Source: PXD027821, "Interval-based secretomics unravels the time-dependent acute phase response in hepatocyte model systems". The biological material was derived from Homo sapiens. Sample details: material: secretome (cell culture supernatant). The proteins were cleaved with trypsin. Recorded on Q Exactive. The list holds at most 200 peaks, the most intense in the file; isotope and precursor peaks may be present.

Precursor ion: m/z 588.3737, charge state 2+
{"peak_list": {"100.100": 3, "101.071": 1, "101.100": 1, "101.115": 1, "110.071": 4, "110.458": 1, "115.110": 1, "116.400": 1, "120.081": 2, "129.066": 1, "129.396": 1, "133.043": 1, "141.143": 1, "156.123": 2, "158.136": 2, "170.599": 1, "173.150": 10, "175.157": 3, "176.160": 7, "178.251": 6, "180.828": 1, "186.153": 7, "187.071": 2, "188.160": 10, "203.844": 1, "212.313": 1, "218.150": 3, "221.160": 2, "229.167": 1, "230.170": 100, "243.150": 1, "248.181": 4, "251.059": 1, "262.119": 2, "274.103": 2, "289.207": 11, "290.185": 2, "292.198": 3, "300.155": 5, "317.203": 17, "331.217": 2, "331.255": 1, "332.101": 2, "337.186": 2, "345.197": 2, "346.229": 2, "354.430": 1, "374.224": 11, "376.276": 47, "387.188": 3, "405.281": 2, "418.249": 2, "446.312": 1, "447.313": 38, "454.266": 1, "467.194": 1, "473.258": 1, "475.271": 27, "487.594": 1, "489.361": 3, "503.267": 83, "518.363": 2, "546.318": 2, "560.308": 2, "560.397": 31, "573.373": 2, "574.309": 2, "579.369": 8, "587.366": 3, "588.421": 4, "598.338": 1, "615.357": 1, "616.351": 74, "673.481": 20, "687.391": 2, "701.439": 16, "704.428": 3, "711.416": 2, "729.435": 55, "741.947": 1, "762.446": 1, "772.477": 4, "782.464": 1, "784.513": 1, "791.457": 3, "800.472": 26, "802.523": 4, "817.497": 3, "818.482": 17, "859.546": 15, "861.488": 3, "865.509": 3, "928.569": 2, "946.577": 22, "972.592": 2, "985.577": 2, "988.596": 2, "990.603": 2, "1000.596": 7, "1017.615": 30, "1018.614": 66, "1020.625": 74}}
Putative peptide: [+229.1629]-SGELLAK[+229.1629]
Certainty: 0.99
Modifications: a TMT 6/10/11-plex tag on the N-terminus and a TMT 6/10/11-plex tag on K7; Elemental formula: C47[13C]8H96N10[15N]2O15; Calculated monoisotopic mass: 1174.7327 Da; Error: +0.1 ppm; Matched intensity: 61%; Bond coverage: 6 of 6; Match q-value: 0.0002; Organism: Homo sapiens; Observed mass: 1174.733 Da; Order not shown by the fragments: none
Identified fragments: 230.170 -> tag ion, 503.267 -> b3+, 616.351 -> b4+, 729.435 -> b5+, 376.276 -> y1+, 447.313 -> y2+, 560.397 -> y3+, 475.271 -> a3+, 800.472 -> b6+, 673.481 -> y4+, 317.203 -> b1+, 701.439 -> a5+, 859.546 -> y6+, 374.224 -> b2+, 289.207 -> a1+, 579.369 -> precursor-H2O++, 300.155 -> internal-GEL, 802.523 -> y5+, 772.477 -> a6+, 346.229 -> a2+, 187.071 -> internal-GE, 782.464 -> b6-H2O+, 598.338 -> b4-H2O+, 784.513 -> y5-H2O+